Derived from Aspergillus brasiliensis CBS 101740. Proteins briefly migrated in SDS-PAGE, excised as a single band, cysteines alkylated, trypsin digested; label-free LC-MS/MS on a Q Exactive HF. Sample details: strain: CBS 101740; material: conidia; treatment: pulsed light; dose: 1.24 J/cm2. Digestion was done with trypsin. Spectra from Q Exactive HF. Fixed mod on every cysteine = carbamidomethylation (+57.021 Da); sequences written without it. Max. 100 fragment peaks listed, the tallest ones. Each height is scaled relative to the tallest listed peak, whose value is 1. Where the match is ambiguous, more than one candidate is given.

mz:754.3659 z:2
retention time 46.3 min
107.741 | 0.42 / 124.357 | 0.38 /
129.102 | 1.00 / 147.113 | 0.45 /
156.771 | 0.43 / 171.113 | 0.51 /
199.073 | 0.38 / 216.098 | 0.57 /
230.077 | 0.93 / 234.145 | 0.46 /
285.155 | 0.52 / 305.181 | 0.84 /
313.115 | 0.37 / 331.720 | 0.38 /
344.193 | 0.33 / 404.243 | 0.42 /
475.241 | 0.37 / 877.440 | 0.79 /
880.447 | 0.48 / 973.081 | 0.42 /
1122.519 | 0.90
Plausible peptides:
#1 IGNTGGMMDNIVASK (99%)
Mods: none | Calculated mass: 1506.7170 Da | Share of listed intensity explained: 65% | Cleavages seen: 8 of 14 | Source protein: ATP citrate synthase (ASPBRDRAFT_113236, A0A1L9V0Q9) | Location: 181-195
Ions assigned: 129.102 (y1-H2O), 147.113 (y1), 171.113 (b2), 216.098 (internal NT), 230.077 (internal DN), 234.145 (y2), 285.155 (b3), 305.181 (y3), 404.243 (y4), 877.440 (y8), 1122.519 (y11)